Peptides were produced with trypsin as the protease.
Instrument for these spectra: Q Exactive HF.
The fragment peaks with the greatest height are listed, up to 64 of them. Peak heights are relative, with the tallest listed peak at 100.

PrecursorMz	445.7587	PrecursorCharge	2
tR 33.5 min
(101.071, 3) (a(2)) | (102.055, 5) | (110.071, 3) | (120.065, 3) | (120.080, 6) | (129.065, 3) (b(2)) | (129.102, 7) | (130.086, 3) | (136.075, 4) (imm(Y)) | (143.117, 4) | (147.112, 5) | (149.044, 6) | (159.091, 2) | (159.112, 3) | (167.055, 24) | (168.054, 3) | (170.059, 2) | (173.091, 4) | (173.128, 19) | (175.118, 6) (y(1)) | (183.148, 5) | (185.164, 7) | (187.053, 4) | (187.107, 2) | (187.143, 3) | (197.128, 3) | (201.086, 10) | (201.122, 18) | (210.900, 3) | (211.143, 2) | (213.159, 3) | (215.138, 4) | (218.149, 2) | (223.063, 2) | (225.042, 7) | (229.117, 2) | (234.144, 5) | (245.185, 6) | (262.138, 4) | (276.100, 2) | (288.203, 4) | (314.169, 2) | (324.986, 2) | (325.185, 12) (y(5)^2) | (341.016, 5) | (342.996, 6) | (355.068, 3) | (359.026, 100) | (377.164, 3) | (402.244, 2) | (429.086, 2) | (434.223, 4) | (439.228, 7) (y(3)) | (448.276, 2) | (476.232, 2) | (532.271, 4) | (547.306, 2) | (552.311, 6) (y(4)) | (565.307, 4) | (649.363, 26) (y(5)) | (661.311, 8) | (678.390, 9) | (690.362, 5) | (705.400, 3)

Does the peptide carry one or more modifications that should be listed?
No modification to report.

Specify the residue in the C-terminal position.
It is arginine (R).

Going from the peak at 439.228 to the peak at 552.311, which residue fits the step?
Gap: 113.083 | Match: leucine or isoleucine (L/I) | Residue mass: 113.084

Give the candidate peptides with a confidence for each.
{"GALPITYR": "95%"}